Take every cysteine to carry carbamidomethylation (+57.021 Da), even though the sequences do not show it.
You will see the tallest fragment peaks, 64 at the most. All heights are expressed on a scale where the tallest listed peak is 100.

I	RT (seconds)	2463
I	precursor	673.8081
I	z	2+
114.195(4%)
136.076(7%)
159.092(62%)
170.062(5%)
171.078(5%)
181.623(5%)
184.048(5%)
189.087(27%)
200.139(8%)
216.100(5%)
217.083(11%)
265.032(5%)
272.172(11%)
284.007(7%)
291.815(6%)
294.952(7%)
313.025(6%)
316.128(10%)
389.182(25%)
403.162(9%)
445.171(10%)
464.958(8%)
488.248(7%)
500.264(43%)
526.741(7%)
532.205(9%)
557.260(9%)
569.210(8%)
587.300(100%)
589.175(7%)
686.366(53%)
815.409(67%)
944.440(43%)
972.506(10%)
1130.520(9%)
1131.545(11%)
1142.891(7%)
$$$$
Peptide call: SEWEEVSPMPR [confident]
Modified residues: none; Molecular formula: C58H87N15O20S; Protein match: Kelch repeat and BTB domain-containing protein 3 (KBTBD3, Q8NAB2); Residues: 577-587; Measured neutral mass: 1345.602 Da; Order not shown by the fragments: S1-E2, P8-M9, P10-R11
Annotation:
y5 587.300
y7 815.409
imm(W) 159.092
y6 686.366
y8 944.440
y4 500.264
a2 189.087
y2 272.172
b2 217.083
int EW 316.128
int EWE 445.171
b3 403.162
y9-17^2+ 557.260
b4 532.205
y9 1130.520

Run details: Sample origin: Homo sapiens. Peptides were produced with trypsin as the protease. Spectra were acquired by HCD fragmentation.